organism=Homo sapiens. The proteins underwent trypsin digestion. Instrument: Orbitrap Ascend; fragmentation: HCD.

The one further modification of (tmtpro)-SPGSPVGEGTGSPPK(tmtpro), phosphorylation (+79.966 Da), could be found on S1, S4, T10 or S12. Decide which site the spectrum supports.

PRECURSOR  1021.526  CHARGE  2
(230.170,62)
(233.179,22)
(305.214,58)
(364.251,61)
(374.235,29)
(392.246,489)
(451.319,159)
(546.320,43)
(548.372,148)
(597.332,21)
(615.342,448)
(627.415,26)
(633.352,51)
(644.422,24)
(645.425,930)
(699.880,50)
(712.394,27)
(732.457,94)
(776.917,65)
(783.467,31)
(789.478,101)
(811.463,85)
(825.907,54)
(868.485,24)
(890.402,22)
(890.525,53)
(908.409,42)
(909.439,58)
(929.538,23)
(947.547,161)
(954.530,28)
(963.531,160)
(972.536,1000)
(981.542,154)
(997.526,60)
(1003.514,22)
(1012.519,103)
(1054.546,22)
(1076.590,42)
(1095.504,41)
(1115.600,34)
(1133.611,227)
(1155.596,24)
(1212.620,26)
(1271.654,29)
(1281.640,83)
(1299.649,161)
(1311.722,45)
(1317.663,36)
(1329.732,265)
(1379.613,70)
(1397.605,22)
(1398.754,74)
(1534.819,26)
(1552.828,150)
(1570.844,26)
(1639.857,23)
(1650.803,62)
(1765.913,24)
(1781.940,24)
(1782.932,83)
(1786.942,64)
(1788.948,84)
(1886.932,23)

What is seen for b1 at 392.246, y14^2+ at 825.907 and y14 at 1650.803 fits S4 and does not fit S1. Ion evidence (y7 at 947.547, y9 at 1133.611 and y11 at 1329.732) fits S4, not T10. What is seen for y7 at 947.547, y9 at 1133.611 and y11 at 1329.732 fits S4 and does not fit S12. Site assignment: S4 ((tmtpro)-SPGS(ph)PVGEGTGSPPK(tmtpro)).

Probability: 0.99
Identified fragments:
| m/z | ion |
|---|---|
| 451.319 | y1 +K(tmtpro) |
| 548.372 | y2 +P |
| 645.425 | y3 +P |
| 732.457 | y4 +S |
| 789.478 | y5 +G |
| 890.525 | y6 +T |
| 947.547 | y7 +G |
| 1076.590 | y8 +E |
| 1133.611 | y9 +G |
| 1329.732 | y11 +PV |
| 1650.803 | y14 +PGS(ph) |
| 825.907 | y14^2+ |
| 392.246 | b1 +(tmtpro)-S |
| 546.320 | b3 +PG |
| 909.439 | b6 +S(ph)PV |
| 1095.504 | b8 +GE |
| 627.415 | y3-18 |
| 929.538 | y7-18 |
| 1115.600 | y9-18 |
| 1311.722 | y11-18 |
| 1398.754 | y12-98 |
| 699.880 | y12-98^2+ |
| 1552.828 | y14-98 |
| 776.917 | y14-98^2+ |
| 615.342 | b4-98 |
| 712.394 | b5-98 |
| 811.463 | b6-98 |
| 868.485 | b7-98 |
| 997.526 | b8-98 |
| 1054.546 | b9-98 |
| 1155.596 | b10-98 |
| 1212.620 | b11-98 |
| 1299.649 | b12-98 |
| 1379.613 | b12-18 |
| 364.251 | a1 |
| 972.536 | precursor-98^2+ |
| 1012.519 | precursor-18^2+ |
| 305.214 | cleaved tag |